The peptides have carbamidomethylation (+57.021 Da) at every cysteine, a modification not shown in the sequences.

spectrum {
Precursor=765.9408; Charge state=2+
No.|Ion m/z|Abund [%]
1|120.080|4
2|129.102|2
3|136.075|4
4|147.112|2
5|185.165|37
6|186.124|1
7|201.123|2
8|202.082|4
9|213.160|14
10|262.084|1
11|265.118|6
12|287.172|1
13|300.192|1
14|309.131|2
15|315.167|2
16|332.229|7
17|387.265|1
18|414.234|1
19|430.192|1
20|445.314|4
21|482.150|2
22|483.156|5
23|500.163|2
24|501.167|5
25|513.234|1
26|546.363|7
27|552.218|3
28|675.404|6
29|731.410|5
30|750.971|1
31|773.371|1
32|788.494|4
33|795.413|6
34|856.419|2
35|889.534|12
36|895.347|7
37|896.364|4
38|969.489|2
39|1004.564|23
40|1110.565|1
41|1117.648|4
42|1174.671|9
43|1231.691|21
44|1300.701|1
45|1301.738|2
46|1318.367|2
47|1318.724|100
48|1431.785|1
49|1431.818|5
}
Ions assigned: 129.102 [y1-H2O], 147.112 [y1], 185.165 [a2], 186.124 [internal GK], 201.123 [internal IS], 202.082 [internal SGG], 213.160 [b2], 300.192 [b3], 315.167 [internal ISGG], 332.229 [y3], 414.234 [b5], 445.314 [y4], 546.363 [y5], 675.404 [y6], 788.494 [y7], 889.534 [y8], 1004.564 [y9], 1117.648 [y10], 1174.671 [y11], 1231.691 [y12], 1300.701 [y13-H2O], 1318.724 [y13], 1431.818 [y14]
Candidate: VISGGLDTLETIGKK 99%
PTMs: none
Molecular formula: C67H119N17O23
Precursor error: +0.4 ppm
Share of listed intensity explained: 79%
Backbone bonds with an ion: 13 of 14
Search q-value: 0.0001
From protein: Protein FAM114A2 (LOC113506397, A0A7E5WXM5)
Position in protein: 272-286
Species: Trichoplusia ni

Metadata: The study covers Spodoptera frugiperda and Trichoplusia ni. Sample details: strain: High Five; material: cells; extract: tryptic peptides, high pH reversed-phase prefractionated; method: MaxQuant Andromeda peak list, HCD FTMS. Proteolytic enzyme: trypsin. Fragment m/z values are singly charged equivalents where a charge could be assigned, and as recorded otherwise.